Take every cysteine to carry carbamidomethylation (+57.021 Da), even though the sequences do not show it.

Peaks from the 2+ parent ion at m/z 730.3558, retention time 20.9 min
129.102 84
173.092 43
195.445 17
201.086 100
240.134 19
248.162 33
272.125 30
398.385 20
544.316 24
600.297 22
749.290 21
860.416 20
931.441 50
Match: AEAEKADNSGPAATK
Confidence: 0.90
Modifications: none | Molecular formula: C59H98N18O25 | Matched intensity: 88% | Protein: Small ribosomal subunit protein RACK1z (RACK1A, O24456) | Precursor neutral mass: 1458.697 Da | Order not fixed by the main ion series: A1-E2, E4-K5, D7-S9, G10-A13, T14-K15
Ion assignments:
129.102,y1-H2O
173.092,a2
201.086,b2
240.134,PAA internal
248.162,y2
272.125,b3
544.316,y6
600.297,b6
860.416,y9
931.441,y10

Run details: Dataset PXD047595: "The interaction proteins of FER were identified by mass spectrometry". Derived from Arabidopsis thaliana. Experimental condition: genotype: FER-GFP transgenic; treatment: FER-GFP pull-down. The proteins were cleaved with trypsin. The instrument in this experiment was Q Exactive Plus; ions were fragmented by HCD.